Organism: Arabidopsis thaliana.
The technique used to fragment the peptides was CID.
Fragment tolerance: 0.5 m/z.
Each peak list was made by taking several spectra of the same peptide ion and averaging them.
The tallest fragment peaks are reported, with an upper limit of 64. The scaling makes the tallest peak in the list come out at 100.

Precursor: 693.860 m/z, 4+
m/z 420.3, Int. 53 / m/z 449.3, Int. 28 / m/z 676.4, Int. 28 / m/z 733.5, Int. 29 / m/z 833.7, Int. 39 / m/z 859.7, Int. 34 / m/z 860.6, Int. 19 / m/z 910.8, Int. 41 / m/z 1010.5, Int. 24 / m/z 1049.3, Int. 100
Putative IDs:
1. [iTRAQ4plex]-FGVPMGYGGPHAAFLATSQEYK[iTRAQ4plex]R (confidence 90%)
Modifications: an iTRAQ 4-plex tag on the N-terminus and an iTRAQ 4-plex tag on K22 | Chemical formula: C122[13C]6H190N32[15N]2O33S | Share of listed intensity explained: 88% | Cleavages seen: 6 of 22
Peak annotations: {"a3": 420.3, "b5": 676.4, "b6": 733.5, "y13^2": 833.7, "b16^2": 859.7, "y15^2": 910.8, "b9": 1010.5, "y18^2": 1049.3}